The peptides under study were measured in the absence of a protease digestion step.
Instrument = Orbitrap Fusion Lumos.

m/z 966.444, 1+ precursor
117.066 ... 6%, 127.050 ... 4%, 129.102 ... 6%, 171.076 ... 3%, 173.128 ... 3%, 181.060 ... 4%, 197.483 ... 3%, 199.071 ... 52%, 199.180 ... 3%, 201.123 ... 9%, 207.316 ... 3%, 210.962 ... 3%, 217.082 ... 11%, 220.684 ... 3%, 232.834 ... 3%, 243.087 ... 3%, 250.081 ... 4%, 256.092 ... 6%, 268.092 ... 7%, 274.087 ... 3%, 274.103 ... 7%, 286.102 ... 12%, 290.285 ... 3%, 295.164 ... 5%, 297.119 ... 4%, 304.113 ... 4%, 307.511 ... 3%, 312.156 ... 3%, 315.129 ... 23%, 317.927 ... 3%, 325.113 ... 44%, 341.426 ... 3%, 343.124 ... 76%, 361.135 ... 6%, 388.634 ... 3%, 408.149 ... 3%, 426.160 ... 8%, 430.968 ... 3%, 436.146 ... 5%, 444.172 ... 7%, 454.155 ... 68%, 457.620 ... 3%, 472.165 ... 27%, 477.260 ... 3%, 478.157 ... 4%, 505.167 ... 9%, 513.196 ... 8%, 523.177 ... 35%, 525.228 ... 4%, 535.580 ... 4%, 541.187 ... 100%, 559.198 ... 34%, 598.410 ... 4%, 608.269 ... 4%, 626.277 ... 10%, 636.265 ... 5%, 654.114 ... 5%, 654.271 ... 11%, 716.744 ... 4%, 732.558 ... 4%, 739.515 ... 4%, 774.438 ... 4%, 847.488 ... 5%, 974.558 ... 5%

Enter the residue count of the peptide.
Number of residues: 9.

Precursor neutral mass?
Evaluating 1 × (m/z − 1.00728) gives 965.437 Da.

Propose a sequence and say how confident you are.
{"(-17.03)-QSGSESLLY": "firm"}

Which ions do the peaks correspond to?
ion	m/z
y2	295.16
b2	199.07
b3	256.09
b4	343.12
b5	472.17
b6	559.20
b4-H2O	325.11
b5-H2O	454.16
b6-H2O	541.19
b7-H2O	654.27
a2	171.08
a4	315.13
a5	444.17
SL-CO internal	173.13
SL internal	201.12
SE internal	217.08
GSE internal	274.10
SES-H2O internal	286.10
SES internal	304.11
SGSE internal	361.14